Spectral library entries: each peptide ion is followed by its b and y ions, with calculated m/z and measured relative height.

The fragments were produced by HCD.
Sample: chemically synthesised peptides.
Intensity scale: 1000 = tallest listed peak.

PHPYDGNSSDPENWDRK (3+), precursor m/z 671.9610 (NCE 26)
147.113   3 = y1
235.119   522 = b2
303.214   42 = y2
332.172   2 = b3
359.685   8 = y5 2+
418.241   3 = y3
434.683   4 = b8 2+
472.733   230 = y7 2+
530.246   5 = y8 2+
535.712   27 = b10 2+
604.320   11 = y4
610.262   9 = b5
617.278   3 = y10 2+
702.811   34 = y12 2+
718.363   18 = y5
760.324   18 = y13 2+
781.326   9 = b7
841.856   27 = y14 2+
847.406   5 = y6
856.335   10 = b15 2+
868.358   3 = b8
890.382   1000 = y15 2+
944.458   115 = y7
1059.485   15 = y8
1070.417   70 = b10
1233.549   4 = y10
1404.614   4 = y12
1519.641   3 = y13

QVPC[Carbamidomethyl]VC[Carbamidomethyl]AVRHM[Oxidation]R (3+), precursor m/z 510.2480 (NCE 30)
175.119   28 = y1
228.134   44 = b2
473.229   22 = y7 2+
522.763   61 = y8 2+
602.778   118 = y9 2+
651.305   1000 = y10 2+
700.839   10 = y11 2+

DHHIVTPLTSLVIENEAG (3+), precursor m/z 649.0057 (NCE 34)
147.076   1000 = y2
253.093   385 = b2
352.180   146 = b6 2+
390.152   818 = b3
400.706   533 = b7 2+
457.248   625 = b8 2+
503.236   868 = b4
507.772   408 = b9 2+
519.205   68 = y5
551.288   602 = b10 2+
602.305   911 = b5
607.830   552 = b11 2+
657.364   696 = b12 2+
703.352   870 = b6
713.906   108 = b13 2+
778.428   64 = b14 2+
913.489   330 = b8
1014.537   98 = b9
1101.569   186 = b10
1214.653   193 = b11
1313.721   219 = b12

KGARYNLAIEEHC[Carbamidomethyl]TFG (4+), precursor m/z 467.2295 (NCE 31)
223.108   260 = y2
345.688   162 = b6 2+
402.230   545 = b7 2+
437.748   1000 = b8 2+
461.577   392 = b12 3+
494.290   300 = b9 2+
514.921   545 = b13 3+
537.252   233 = y13 3+
548.603   197 = b14 3+
558.812   197 = b10 2+
623.333   416 = b11 2+
691.862   415 = b12 2+
874.489   93 = b8
1245.659   88 = b11

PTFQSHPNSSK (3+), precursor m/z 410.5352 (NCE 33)
147.113   403 = y1
199.108   215 = b2
234.145   215 = y2
321.177   189 = y3
435.220   235 = y4
498.730   253 = b9 2+
516.249   240 = y9 2+
532.273   1000 = y5
566.773   176 = y10 2+
756.363   288 = y7
884.422   229 = y8

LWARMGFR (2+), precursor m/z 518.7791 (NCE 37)
175.119   1000 = y1
300.171   157 = b2
322.187   47 = y2
369.197   70 = y6 2+
379.209   52 = y3
462.237   157 = y7 2+
510.249   311 = y4
715.371   51 = b6
862.439   51 = b7

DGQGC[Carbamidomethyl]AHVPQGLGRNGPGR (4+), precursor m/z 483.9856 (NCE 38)
173.056   102 = b2
175.119   140 = y1
232.140   8 = y2
329.193   14 = y3
357.194   12 = y7 2+
370.204   57 = y11 3+
386.215   37 = y4
413.736   29 = y8 2+
442.246   157 = y9 2+
448.913   24 = y13 3+
500.258   41 = y5
506.276   114 = y10 2+
544.943   37 = y16 3+
554.802   1000 = y11 2+
604.336   294 = y12 2+
672.866   121 = y13 2+
708.384   84 = y14 2+
788.400   10 = y15 2+
1108.597   13 = y11

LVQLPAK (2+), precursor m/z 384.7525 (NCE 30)
147.113   227 = y1
213.160   154 = b2
218.150   80 = y2
315.203   1000 = y3
328.211   28 = y6 2+
341.218   70 = b3
428.287   170 = y4
556.345   359 = y5
655.414   215 = y6